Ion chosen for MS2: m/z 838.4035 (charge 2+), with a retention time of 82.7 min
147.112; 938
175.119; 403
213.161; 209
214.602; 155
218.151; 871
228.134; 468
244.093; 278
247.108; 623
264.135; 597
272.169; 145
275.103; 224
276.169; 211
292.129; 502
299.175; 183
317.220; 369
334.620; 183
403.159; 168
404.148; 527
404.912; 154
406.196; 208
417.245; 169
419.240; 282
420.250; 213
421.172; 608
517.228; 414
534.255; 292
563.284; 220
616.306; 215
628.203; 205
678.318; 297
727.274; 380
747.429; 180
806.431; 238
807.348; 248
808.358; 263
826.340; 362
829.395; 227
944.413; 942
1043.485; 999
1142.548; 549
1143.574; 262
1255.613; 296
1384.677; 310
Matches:
1) QYELVVHEDMDVAK (99%)
Mods: none
Chemical formula: C73H114N18O25S
Monoisotopic mass: 1674.7923 Da
Error: +0.1 ppm
Intensity explained: 64%
Bonds covered: 11 of 13
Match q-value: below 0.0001
Protein: NADPH--cytochrome P450 reductase (Por, P00388)
Protein positions: 244-257
Organism: Rattus norvegicus
Measured neutral mass: 1674.792 Da
Annotation:
147.112; 938 = y1
175.119; 403 = ?
213.161; 209 = internal-LV
214.602; 155 = ?
218.151; 871 = y2
228.134; 468 = ?
244.093; 278 = ?
247.108; 623 = ?
264.135; 597 = a2
272.169; 145 = ?
275.103; 224 = b2-NH3
276.169; 211 = ?
292.129; 502 = b2
299.175; 183 = ?
317.220; 369 = y3
334.620; 183 = ?
403.159; 168 = b3-H2O
404.148; 527 = b3-NH3
404.912; 154 = ?
406.196; 208 = internal-YEL
417.245; 169 = ?
419.240; 282 = ?
420.250; 213 = ?
421.172; 608 = b3
517.228; 414 = b4-NH3
534.255; 292 = b4
563.284; 220 = y5
616.306; 215 = b5-NH3
628.203; 205 = ?
678.318; 297 = y6
727.274; 380 = ?
747.429; 180 = ?
806.431; 238 = ?
807.348; 248 = y7
808.358; 263 = ?
826.340; 362 = ?
829.395; 227 = parent-H2O^2
944.413; 942 = y8
1043.485; 999 = y9
1142.548; 549 = y10
1143.574; 262 = ?
1255.613; 296 = ?
1384.677; 310 = y12

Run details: Organism of origin: Rattus norvegicus. Experimental condition: strain: Sprague-Dawley; material: liver; treatment: none (standard diet alone); dose: 0 mg/kg body weight; medium: standard diet; time: 12 weeks. The proteins had been digested by trypsin. The spectra come from Q Exactive, and fragmentation was by HCD.